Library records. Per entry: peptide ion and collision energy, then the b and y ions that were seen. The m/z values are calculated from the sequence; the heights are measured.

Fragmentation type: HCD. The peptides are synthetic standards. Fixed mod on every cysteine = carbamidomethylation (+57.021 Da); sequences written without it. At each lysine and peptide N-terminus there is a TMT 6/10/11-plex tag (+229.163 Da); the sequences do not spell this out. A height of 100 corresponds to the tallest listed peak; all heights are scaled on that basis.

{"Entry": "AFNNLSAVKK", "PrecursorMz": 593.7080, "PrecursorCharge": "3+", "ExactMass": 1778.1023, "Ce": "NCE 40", "peaks": {"1331.841": [4, "y8"], "1217.798": [8, "y7"], "1103.755": [10, "y6"], "1046.583": [32, "b8"], "990.671": [61, "y5"], "947.515": [36, "b7"], "903.639": [27, "y4"], "876.478": [37, "b6"], "832.602": [20, "y3"], "789.446": [34, "b5"], "739.958": [35, "y9^2"], "733.534": [38, "y2"], "702.424": [18, "b9^2"], "676.362": [100, "b4"], "666.424": [30, "y8^2"], "609.403": [17, "y7^2"], "562.319": [62, "b3"], "552.381": [15, "y6^2"], "495.839": [34, "y5^2"], "452.323": [20, "y4^2"], "448.276": [44, "b2"], "416.805": [17, "y3^2"], "376.276": [88, "y1"], "367.270": [11, "y2^2"], "301.207": [87, "b1"]}}

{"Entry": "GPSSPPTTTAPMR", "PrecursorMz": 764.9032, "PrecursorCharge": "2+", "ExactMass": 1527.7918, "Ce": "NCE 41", "peaks": {"1242.615": [21, "y12"], "1145.562": [8, "y11"], "1126.594": [8, "b10"], "1058.530": [15, "y10"], "1055.557": [11, "b9"], "971.498": [60, "y9"], "874.445": [24, "y8"], "853.462": [11, "b7"], "777.392": [6, "y7"], "676.345": [12, "y6"], "655.361": [2, "b5"], "575.297": [11, "y5"], "558.308": [100, "b4"], "486.253": [8, "y9^2"], "474.249": [22, "y4"], "471.276": [36, "b3"], "437.726": [3, "y8^2"], "403.212": [33, "y3"], "384.244": [6, "b2"], "306.159": [3, "y2"], "287.192": [57, "b1"], "175.119": [59, "y1"]}}

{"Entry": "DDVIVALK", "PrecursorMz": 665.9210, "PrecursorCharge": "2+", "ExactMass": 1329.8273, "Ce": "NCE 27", "peaks": {"986.645": [20, "y7"], "955.566": [13, "b7"], "871.618": [47, "y6"], "842.482": [31, "b6"], "772.549": [34, "y5"], "771.445": [45, "b5"], "672.377": [55, "b4"], "659.465": [47, "y4"], "560.397": [63, "y3"], "559.292": [50, "b3"], "489.360": [22, "y2"], "460.224": [100, "b2"], "376.276": [44, "y1"], "345.197": [27, "b1"]}}

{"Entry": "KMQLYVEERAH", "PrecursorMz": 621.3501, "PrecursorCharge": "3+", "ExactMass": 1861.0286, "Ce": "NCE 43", "peaks": {"1275.615": [3, "y10"], "1016.516": [3, "y8"], "903.432": [6, "y7"], "846.527": [4, "b3"], "718.469": [3, "b2"], "675.896": [7, "b7^2"], "641.300": [4, "y5"], "611.375": [6, "b6^2"], "587.428": [7, "b1"], "561.841": [27, "b5^2"], "512.258": [12, "y4"], "480.309": [22, "b4^2"], "423.767": [42, "b3^2"], "383.215": [5, "y3"], "359.738": [14, "b2^2"], "294.218": [12, "b1^2"], "227.114": [14, "y2"], "156.077": [100, "y1"]}}

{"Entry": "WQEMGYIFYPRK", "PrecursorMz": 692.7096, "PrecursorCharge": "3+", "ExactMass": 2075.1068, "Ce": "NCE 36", "peaks": {"1532.813": [20, "y10"], "1403.771": [20, "y9"], "1284.628": [20, "b8"], "1272.730": [30, "y8"], "1137.560": [40, "b7"], "1052.645": [20, "y6"], "1024.476": [90, "b6"], "939.561": [30, "y5"], "861.413": [100, "b5"], "830.940": [60, "y11^2"], "804.391": [20, "b4"], "792.493": [20, "y4"], "766.910": [20, "y10^2"], "702.389": [30, "y9^2"], "673.351": [40, "b3"], "636.869": [10, "y8^2"], "629.430": [30, "y3"], "544.308": [20, "b2"], "416.250": [40, "b1"], "376.276": [60, "y1"], "315.218": [10, "y3^2"]}}

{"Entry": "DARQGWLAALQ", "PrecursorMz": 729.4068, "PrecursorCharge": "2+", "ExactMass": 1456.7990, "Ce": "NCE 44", "peaks": {"1198.653": [5, "b9"], "1127.616": [11, "b8"], "1113.616": [17, "y10"], "1056.579": [6, "b7"], "943.495": [14, "b6"], "757.415": [6, "b5"], "700.394": [2, "b4"], "656.372": [4, "b10^2"], "599.830": [23, "b9^2"], "572.335": [13, "b3"], "564.312": [97, "b8^2"], "528.793": [94, "b7^2"], "472.251": [64, "b6^2"], "416.234": [10, "b2"], "379.211": [19, "b5^2"], "345.197": [36, "b1"], "260.160": [26, "y2"], "147.076": [100, "y1"]}}

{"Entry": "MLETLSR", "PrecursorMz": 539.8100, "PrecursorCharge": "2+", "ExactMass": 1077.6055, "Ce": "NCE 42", "peaks": {"817.469": [12, "b5"], "718.409": [22, "y6"], "704.385": [65, "b4"], "605.325": [11, "y5"], "603.337": [74, "b3"], "476.283": [39, "y4"], "474.295": [39, "b2"], "375.235": [9, "y3"], "361.211": [54, "b1"], "262.151": [13, "y2"], "175.119": [100, "y1"]}}

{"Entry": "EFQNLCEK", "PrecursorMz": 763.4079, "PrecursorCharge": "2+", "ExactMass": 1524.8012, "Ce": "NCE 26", "peaks": {"1167.603": [84, "y7"], "1150.540": [67, "b7"], "1020.535": [48, "y6"], "892.476": [55, "y5"], "861.467": [54, "b5"], "778.433": [36, "y4"], "748.383": [55, "b4"], "665.349": [63, "y3"], "634.340": [60, "b3"], "506.281": [41, "b2"], "505.318": [25, "y2"], "376.276": [93, "y1"], "359.213": [100, "b1"]}}

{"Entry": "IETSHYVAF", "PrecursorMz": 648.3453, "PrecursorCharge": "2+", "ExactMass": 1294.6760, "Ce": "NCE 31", "peaks": {"960.499": [5, "b6"], "797.435": [37, "b5"], "660.377": [41, "b4"], "573.345": [5, "b3"], "565.806": [11, "b8^2"], "530.287": [25, "b7^2"], "480.753": [68, "b6^2"], "472.297": [2, "b2"], "399.221": [100, "b5^2"], "343.254": [1, "b1"], "237.123": [4, "y2"], "166.086": [2, "y1"]}}

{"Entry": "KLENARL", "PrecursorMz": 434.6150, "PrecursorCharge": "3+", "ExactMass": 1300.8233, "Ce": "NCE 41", "peaks": {"943.598": [2, "b4"], "715.410": [21, "y6"], "602.326": [36, "y5"], "587.428": [4, "b1"], "507.821": [52, "b5^2"], "473.283": [27, "y4"], "472.302": [98, "b4^2"], "415.281": [100, "b3^2"], "359.240": [9, "y3"], "350.760": [29, "b2^2"], "294.218": [30, "b1^2"], "288.203": [5, "y2"], "132.102": [10, "y1"]}}